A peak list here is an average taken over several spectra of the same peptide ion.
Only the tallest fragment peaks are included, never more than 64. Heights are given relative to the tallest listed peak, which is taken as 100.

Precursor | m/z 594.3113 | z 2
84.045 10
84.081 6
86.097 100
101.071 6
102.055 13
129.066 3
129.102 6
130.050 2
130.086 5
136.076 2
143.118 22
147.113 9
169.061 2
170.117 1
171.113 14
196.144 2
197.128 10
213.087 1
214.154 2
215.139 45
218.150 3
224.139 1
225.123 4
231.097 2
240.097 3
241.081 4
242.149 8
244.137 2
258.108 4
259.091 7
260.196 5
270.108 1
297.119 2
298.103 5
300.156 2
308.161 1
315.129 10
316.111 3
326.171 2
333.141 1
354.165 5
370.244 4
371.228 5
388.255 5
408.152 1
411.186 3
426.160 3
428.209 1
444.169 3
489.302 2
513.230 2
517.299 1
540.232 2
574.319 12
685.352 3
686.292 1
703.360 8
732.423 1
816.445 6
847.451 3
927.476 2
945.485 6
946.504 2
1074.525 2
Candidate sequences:
1. IEELEGEQIK [99%]
Formula: C51H86N12O20 | Explained intensity: 78% | Bonds covered: 9 of 9
Peaks accounted for:
147.113  y1+ +K
260.196  y2+ +I
388.255  y3+ +Q
517.299  y4+ +E
574.319  y5+ +G
703.360  y6+ +E
816.445  y7+ +L
945.485  y8+ +E
1074.525  y9+ +E
129.102  y1-H2O+
130.086  y1-NH3+
370.244  y3-H2O+
371.228  y3-NH3+
685.352  y6-H2O+
927.476  y8-H2O+
225.123  b2-H2O+
354.165  b3-H2O+
215.139  a2+
214.154  internal QI-CO
231.097  internal EE-CO
240.097  internal EQ-H2O
241.081  internal EE-H2O
242.149  internal QI
258.108  internal EQ
259.091  internal EE
297.119  internal GEQ-H2O
298.103  internal EGE-H2O
300.156  internal LEG
315.129  internal GEQ
316.111  internal EGE
428.209  internal GEQI
444.169  internal EGEQ
84.045  imm. E-H2O
84.081  imm. K-NH3
86.097  imm. L/I
101.071  imm. Q
102.055  imm. E
946.504  y8+ isotope

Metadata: Species: Escherichia coli. Dissociation method: HCD.